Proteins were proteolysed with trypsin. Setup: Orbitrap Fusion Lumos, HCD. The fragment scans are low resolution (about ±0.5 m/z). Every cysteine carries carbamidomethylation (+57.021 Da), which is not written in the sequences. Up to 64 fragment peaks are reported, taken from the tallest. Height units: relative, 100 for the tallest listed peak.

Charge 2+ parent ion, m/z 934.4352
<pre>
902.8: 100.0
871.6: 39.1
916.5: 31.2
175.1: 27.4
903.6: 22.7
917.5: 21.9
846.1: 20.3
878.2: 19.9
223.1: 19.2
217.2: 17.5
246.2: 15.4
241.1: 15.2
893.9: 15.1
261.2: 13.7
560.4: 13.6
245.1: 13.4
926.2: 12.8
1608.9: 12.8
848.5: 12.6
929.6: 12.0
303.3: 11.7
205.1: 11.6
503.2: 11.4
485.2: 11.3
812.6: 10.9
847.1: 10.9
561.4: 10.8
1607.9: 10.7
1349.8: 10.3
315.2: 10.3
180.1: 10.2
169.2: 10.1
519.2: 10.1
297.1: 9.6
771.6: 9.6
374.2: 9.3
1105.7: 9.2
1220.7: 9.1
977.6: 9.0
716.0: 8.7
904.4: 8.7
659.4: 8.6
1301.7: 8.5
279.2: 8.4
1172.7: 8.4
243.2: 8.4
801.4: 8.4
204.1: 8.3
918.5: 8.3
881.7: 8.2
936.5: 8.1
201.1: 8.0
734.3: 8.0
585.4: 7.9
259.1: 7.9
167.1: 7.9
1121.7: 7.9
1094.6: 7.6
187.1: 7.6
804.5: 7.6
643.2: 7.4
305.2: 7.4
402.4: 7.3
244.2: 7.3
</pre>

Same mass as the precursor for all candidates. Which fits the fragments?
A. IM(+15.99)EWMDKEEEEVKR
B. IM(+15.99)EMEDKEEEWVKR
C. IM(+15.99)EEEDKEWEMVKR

IM(+15.99)EEEDKEWEMVKR, candidate C. Matched b and y ions stand at 9 for A, 10 for B and 14 for C.

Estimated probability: 0.99
Ion assignments: 175.1 y1+; 243.2 b2-H2O+; 261.2 b2+; 303.3 y2+; 402.4 y3+; 519.2 b4+; 804.5 y12++; 848.5 y6+; 878.2 y13++; 977.6 y7+; 1105.7 y8+; 1220.7 y9+; 1349.8 y10+; 1607.9 y12+; 1608.9 y12+ isotope